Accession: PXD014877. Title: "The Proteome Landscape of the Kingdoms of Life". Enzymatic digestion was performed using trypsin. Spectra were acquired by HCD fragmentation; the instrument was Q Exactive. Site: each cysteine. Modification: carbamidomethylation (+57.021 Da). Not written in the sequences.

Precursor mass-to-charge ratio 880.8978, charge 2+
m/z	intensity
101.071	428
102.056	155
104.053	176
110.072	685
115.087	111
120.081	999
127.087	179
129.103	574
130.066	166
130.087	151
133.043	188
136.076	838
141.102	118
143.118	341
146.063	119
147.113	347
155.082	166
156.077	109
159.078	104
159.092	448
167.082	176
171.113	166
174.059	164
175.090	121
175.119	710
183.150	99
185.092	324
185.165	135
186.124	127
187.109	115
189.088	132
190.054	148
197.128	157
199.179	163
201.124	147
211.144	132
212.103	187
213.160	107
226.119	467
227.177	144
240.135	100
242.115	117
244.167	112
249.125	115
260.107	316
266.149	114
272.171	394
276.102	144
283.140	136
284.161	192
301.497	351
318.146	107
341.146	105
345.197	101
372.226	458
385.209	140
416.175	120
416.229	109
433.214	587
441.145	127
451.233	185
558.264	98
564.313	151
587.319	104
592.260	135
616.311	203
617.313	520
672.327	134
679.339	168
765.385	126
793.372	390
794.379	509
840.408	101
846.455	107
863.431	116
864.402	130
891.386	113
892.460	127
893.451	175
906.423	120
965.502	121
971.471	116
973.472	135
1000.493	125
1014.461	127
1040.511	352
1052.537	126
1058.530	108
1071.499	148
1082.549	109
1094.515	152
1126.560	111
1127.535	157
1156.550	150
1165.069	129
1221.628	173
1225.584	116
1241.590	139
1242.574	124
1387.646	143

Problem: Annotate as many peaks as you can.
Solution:
102.056	Imm-E
104.053	Imm-M
120.081	Imm-F
175.090	a2
175.119	y1
260.107	b3
433.214	y3-H2O
451.233	y3
564.313	y4
679.339	y5
793.372	y6
892.460	y7
1126.560	y9
1387.646	y11

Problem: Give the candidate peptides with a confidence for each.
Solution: AMGNM[+15.9949]NSFVNDIFER, probability 85% or another sequence or form, probability 15%

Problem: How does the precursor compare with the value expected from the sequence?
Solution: Taking 880.8902 as the calculated m/z, the error equals +8.7 ppm.